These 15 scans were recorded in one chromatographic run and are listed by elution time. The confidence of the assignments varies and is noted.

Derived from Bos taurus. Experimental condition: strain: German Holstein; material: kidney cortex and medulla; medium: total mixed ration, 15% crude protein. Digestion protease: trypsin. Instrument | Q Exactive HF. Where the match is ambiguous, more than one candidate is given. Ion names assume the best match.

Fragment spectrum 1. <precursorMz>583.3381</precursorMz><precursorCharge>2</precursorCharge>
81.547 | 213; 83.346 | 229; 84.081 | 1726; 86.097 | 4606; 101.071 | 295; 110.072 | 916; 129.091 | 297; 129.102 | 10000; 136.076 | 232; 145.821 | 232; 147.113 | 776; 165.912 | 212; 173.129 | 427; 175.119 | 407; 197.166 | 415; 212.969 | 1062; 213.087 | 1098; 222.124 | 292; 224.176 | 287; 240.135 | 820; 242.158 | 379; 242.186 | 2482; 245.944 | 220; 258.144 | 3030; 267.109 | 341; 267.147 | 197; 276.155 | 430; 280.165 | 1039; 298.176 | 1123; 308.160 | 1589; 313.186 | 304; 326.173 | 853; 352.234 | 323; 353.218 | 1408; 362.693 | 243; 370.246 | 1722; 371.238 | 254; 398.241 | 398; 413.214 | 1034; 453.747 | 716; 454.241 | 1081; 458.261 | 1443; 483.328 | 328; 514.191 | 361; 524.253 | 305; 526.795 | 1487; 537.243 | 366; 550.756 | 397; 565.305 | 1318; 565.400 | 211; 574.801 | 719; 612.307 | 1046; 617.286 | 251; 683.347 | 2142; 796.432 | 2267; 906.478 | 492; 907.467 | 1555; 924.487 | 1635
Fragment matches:
y1 147.11
y2 276.16
y3 413.21
y5 612.31
y6 683.35
y7 796.43
y8 924.49
y9++ 526.80
b2 242.19
b3 370.25
b4 483.33
y1-H2O 129.10
y2-H2O 258.14
y8-H2O 906.48
y8-NH3 907.47
y8-H2O++ 453.75
b2-H2O 224.18
b3-H2O 352.23
b3-NH3 353.22
int HE 267.11
int QLA 313.19
imm(K-NH3) 84.08
imm(L/I) 86.10
imm(Q) 101.07
imm(H) 110.07
Leading candidate: LKQLAAQHEK
Probability: 99%
Lower-ranked matches: none

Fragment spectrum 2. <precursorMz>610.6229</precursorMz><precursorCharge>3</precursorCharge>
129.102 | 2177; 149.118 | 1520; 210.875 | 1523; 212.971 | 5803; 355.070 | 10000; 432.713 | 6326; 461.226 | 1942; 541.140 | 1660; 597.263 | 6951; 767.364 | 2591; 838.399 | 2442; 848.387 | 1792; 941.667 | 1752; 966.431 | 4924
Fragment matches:
y5 597.26
y7 767.36
y8++ 432.71
y9++ 461.23
b13 966.43
Leading candidate: AVGTHGGSGGGAGPGISTM[Oxidation]SR
Probability: 60%
Lower-ranked matches: none

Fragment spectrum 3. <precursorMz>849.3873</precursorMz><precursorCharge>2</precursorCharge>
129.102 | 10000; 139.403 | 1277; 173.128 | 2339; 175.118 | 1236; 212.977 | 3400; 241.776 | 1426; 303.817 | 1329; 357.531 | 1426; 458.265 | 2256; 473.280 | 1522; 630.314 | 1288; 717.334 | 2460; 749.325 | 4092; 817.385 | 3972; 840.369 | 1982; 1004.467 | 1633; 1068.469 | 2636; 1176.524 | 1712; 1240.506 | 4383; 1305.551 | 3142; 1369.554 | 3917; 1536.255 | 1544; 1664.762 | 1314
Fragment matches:
y1 175.12
y4 473.28
y9 1068.47
y11 1240.51
y12 1369.55
y13++ 749.33
b4 458.27
b6 630.31
y9-CH4SO 1004.47
y12-CH4SO 1305.55
a2 173.13
precursor-CH4SO++ 817.39
precursor-H2O++ 840.37
Leading candidate: SLKEGDMMM[Oxidation]GEQVAR
Probability: 40%
Lower-ranked matches: SLKEGDMM[Oxidation]MGEQVAR, probability 30%; SLKEGDM[Oxidation]MMGEQVAR, probability 20%

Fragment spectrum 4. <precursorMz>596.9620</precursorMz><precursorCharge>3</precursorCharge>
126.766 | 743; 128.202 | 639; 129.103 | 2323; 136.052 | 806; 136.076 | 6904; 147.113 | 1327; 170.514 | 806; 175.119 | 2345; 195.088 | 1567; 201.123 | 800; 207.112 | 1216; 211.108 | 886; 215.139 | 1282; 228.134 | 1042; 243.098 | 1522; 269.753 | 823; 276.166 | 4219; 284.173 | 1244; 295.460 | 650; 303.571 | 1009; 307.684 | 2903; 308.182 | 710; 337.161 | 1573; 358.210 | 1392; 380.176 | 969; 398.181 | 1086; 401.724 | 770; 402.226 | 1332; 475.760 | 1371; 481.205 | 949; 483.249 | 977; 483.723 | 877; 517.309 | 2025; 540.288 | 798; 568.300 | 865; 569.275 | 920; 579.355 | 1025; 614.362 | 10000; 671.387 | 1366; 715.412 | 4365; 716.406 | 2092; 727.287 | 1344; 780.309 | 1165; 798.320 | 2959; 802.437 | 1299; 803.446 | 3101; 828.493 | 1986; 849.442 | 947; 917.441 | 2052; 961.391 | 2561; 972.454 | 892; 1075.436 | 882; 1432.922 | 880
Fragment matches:
y1 175.12
y4 517.31
y5 614.36
y5++ 307.68
y6 715.41
y6++ 358.21
y7 828.49
b2 195.09
b7 727.29
b8 798.32
b9 961.39
b9++ 481.21
b8-H2O 780.31
int LT 215.14
imm(Y) 136.08
Leading candidate: GHTAC[Propionamide]ADAYLTPTIQR
Probability: 99%
Lower-ranked matches: none

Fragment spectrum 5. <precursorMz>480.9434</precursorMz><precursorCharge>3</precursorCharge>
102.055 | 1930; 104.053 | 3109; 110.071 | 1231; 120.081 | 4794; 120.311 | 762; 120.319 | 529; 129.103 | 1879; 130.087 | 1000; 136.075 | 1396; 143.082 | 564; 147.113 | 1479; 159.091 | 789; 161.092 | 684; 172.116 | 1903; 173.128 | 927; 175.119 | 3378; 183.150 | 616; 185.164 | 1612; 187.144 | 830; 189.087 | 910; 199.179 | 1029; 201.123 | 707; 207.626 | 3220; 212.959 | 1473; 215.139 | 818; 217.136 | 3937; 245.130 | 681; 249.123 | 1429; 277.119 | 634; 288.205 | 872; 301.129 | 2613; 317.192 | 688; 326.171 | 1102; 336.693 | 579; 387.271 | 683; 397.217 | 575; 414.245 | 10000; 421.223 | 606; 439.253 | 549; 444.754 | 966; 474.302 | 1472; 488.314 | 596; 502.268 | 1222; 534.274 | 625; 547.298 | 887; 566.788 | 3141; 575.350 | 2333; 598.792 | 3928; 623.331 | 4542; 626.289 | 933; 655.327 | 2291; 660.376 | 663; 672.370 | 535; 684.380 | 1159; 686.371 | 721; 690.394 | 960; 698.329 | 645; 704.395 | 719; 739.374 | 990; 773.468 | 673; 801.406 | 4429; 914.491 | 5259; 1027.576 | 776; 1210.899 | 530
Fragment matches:
y1 175.12
y3 317.19
y4 414.25
y4++ 207.63
b6 672.37
b7 801.41
b8 914.49
b9 1027.58
y4-NH3 397.22
imm(E) 102.06
Leading candidate: SSIRVEEIIPAAR
Probability: 99%
Lower-ranked matches: none

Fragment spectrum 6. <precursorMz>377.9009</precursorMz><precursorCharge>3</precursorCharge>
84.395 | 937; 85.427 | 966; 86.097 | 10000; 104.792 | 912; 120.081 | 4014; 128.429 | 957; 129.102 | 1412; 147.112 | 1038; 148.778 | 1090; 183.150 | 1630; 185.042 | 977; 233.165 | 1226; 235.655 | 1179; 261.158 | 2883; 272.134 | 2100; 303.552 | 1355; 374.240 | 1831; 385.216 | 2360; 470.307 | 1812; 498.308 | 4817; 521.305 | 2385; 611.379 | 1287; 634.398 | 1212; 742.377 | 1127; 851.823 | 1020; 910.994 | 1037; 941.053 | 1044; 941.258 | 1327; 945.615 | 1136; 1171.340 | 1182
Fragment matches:
y1 147.11
y2 261.16
y3 374.24
y4 521.31
y5 634.40
b2 272.13
b3 385.22
b4 498.31
b5 611.38
y1-H2O 129.10
a4 470.31
imm(L/I) 86.10
imm(F) 120.08
Leading candidate: DRLILFLNK
Probability: 99%
Lower-ranked matches: none

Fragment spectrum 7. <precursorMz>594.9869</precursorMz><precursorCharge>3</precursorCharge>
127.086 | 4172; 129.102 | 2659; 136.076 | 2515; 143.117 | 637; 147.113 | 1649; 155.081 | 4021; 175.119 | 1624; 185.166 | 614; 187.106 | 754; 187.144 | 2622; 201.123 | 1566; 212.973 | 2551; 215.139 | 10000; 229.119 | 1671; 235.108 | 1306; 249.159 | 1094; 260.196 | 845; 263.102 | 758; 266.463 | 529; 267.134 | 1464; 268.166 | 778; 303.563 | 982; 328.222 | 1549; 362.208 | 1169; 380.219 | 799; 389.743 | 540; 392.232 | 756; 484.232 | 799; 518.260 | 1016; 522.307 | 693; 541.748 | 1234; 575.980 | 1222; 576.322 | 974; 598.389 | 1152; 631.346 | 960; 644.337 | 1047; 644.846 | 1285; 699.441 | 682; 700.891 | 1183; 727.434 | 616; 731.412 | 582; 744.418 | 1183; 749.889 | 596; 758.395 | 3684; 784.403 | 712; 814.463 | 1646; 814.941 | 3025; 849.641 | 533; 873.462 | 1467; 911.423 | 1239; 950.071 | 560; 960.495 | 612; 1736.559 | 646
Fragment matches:
y1 147.11
y2 260.20
y3++ 187.14
y6 598.39
y7 699.44
y8 814.46
y10++ 522.31
y12++ 644.34
y13++ 700.89
y14++ 758.40
y15++ 814.94
y16+++ 575.98
b2 155.08
b3 268.17
y1-H2O 129.10
y14-NH3++ 749.89
a2 127.09
Leading candidate: GPLDLDETKDTPAGLLK
Probability: 99%
Lower-ranked matches: none

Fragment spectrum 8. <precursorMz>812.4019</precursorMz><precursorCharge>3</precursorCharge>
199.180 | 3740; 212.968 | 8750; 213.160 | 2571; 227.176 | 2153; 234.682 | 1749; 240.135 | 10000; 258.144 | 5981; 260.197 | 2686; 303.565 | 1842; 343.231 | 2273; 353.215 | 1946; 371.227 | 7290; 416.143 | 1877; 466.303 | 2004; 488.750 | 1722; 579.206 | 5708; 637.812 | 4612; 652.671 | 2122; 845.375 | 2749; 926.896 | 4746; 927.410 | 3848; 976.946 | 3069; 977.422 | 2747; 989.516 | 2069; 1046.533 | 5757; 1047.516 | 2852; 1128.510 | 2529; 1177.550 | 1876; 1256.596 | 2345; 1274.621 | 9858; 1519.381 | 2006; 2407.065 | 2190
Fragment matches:
y2 260.20
y8 989.52
y10 1177.55
y11 1274.62
y11++ 637.81
y15++ 845.38
y16++ 926.90
b3 258.14
b4 371.23
b10 1046.53
y11-H2O 1256.60
b3-H2O 240.14
b4-H2O 353.22
b5-H2O 466.30
a4 343.23
int LI-CO 199.18
int VL 213.16
int LI 227.18
Leading candidate: ASVLIVYGDQDPMGQTSFEHLK
Probability: 90%
Lower-ranked matches: none

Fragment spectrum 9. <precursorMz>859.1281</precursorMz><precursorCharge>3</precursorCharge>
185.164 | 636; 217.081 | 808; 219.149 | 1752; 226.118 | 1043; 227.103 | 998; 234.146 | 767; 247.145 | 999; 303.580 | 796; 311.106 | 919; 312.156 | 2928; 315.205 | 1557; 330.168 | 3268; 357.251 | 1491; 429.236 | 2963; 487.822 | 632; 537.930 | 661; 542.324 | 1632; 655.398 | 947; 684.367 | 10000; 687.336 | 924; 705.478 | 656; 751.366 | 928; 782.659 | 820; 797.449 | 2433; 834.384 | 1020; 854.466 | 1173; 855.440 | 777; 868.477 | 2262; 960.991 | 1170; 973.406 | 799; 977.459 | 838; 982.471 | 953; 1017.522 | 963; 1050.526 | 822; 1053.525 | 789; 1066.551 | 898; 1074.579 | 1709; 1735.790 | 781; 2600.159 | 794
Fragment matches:
y3 315.21
y7 684.37
y8 797.45
y9 868.48
y18++ 960.99
y19++ 1017.52
b2 217.08
b3 330.17
b4 429.24
b5 542.32
b6 655.40
b15++ 854.47
b3-H2O 312.16
int PE 227.10
Leading candidate: DTIVLLC[Propionamide]KPEPELNAAIPSANPAK
Probability: 90%
Lower-ranked matches: none

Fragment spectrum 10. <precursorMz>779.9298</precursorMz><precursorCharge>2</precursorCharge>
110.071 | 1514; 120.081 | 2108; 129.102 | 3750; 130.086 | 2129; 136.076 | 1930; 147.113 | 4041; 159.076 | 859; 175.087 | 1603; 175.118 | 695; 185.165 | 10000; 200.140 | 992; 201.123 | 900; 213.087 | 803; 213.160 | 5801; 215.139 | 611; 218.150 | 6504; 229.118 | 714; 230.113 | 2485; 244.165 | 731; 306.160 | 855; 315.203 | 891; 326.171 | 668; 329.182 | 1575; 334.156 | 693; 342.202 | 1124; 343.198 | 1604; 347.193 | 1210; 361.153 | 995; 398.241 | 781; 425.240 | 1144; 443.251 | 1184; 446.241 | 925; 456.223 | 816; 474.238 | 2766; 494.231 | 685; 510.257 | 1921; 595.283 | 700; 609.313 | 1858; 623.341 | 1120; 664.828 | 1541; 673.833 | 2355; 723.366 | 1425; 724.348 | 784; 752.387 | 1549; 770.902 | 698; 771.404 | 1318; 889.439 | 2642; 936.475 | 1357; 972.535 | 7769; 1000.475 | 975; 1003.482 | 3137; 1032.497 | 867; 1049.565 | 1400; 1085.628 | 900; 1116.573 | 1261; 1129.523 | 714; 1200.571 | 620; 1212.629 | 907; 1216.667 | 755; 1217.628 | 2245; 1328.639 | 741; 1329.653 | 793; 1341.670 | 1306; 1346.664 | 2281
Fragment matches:
y1 147.11
y9 972.54
y10 1085.63
y11 1216.67
b2 159.08
b3 230.11
b4 343.20
b5 474.24
y1-H2O 129.10
y1-NH3 130.09
b5-H2O 456.22
a4 315.20
a5 446.24
int ISQ 329.18
Leading candidate: TGAIMIPGISQLTEK
Probability: 90%
Lower-ranked matches: none

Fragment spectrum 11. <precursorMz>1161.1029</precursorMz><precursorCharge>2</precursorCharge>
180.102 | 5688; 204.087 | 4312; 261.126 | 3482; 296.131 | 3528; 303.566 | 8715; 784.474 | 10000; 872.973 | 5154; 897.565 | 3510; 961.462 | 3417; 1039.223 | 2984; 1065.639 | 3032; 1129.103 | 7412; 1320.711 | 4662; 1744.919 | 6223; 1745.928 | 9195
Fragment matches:
y6 784.47
y7 897.57
y11 1320.71
y15 1744.92
y15++ 872.97
b2 261.13
precursor-CH4SO++ 1129.10
y15 M+1 1745.93
Leading candidate: LM[Oxidation]QSTPVIDGHNDLPWQLLK
Probability: 90%
Lower-ranked matches: none

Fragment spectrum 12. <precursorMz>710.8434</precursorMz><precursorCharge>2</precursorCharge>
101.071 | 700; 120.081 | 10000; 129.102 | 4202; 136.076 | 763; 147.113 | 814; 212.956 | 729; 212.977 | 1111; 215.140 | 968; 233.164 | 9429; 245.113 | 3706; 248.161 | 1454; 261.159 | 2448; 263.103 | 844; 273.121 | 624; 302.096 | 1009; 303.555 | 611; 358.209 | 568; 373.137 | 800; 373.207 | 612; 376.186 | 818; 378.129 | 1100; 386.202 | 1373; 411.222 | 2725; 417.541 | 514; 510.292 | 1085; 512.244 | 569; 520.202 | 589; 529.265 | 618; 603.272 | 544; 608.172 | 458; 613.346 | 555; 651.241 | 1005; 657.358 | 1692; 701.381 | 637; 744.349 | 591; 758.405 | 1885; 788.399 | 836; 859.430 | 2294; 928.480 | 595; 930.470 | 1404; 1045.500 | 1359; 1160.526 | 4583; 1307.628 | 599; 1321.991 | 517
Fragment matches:
y1 147.11
y2 248.16
y3 411.22
y4 510.29
y5 657.36
y6 788.40
y7 859.43
y8 930.47
y9 1045.50
y10 1160.53
b2 261.16
b3 376.19
y1-H2O 129.10
a2 233.16
int FD 263.10
int DDA 302.10
int DDAA 373.14
int FDD 378.13
imm(F) 120.08
imm(Y) 136.08
Leading candidate: LFDDAAMFVYTK
Probability: 99%
Lower-ranked matches: none

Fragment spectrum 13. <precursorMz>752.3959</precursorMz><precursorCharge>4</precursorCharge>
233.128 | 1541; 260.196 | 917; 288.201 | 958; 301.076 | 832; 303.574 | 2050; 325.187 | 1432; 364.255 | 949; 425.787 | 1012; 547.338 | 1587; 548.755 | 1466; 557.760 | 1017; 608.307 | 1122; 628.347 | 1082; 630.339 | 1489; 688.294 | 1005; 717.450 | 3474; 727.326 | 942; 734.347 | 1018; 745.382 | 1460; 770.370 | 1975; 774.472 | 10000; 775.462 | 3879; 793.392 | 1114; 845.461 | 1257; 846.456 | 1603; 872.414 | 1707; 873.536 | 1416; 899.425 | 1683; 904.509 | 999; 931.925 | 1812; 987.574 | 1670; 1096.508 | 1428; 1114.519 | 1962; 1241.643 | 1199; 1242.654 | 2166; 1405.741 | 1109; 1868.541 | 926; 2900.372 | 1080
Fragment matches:
y2 260.20
y5 547.34
y7 717.45
y8 774.47
y9 873.54
y10 987.57
b6 770.37
b7 899.43
b9 1114.52
b9++ 557.76
b15++ 872.41
b9-H2O 1096.51
b9-H2O++ 548.76
int PVQ 325.19
Leading candidate: YLHENLEQSPVQYAAYINVGGITSVIK
Probability: 90%
Lower-ranked matches: none

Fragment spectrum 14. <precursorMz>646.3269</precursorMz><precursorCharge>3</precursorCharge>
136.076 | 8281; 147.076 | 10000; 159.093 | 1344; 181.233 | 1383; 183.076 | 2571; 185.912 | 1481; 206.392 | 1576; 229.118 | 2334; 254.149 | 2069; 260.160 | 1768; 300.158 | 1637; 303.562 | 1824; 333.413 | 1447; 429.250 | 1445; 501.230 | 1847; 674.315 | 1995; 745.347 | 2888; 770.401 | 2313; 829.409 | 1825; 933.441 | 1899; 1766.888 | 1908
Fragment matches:
y1 147.08
y2 260.16
b2 229.12
b5 501.23
b8 770.40
int PANYVE 674.32
imm(Y) 136.08
Leading candidate: LDSGQVGLYPANYVEAIQ
Probability: 90%
Lower-ranked matches: none

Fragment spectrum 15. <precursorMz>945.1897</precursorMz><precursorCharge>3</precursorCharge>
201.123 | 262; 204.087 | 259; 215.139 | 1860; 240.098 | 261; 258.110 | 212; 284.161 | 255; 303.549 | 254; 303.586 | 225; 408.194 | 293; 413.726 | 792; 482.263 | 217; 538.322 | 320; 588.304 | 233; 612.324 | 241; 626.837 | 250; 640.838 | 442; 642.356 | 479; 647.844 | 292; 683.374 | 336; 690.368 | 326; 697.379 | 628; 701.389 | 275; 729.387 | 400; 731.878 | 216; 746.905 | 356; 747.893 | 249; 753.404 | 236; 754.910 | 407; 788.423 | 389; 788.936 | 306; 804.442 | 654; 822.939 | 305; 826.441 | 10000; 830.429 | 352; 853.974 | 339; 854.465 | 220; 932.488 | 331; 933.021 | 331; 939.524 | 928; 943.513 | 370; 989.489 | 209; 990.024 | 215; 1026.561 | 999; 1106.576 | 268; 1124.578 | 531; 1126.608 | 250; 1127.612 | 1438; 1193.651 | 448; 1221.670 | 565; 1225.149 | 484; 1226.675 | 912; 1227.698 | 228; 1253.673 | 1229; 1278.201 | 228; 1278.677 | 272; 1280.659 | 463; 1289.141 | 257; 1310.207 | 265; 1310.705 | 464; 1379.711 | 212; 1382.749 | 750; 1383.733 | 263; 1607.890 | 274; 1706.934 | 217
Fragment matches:
y5 642.36
y6 729.39
y7 826.44
y7++ 413.73
y8 939.52
y9 1026.56
y10 1127.61
y11 1226.68
y13 1382.75
y16++ 854.47
y18++ 990.02
y22++ 1225.15
y23++ 1253.67
y24++ 1310.21
b2 215.14
b10 1126.61
b14++ 754.91
b15 1607.89
b15++ 804.44
b16 1706.93
b16++ 853.97
y13-NH3++ 683.37
y23-CH4SO++ 1221.67
int VT 201.12
int PLDGV 482.26
y24++ M+1 1310.71
Leading candidate: TLLGPM[Oxidation]LLDRPLDGVVTSLPSPEQLR
Probability: 99%
Lower-ranked matches: none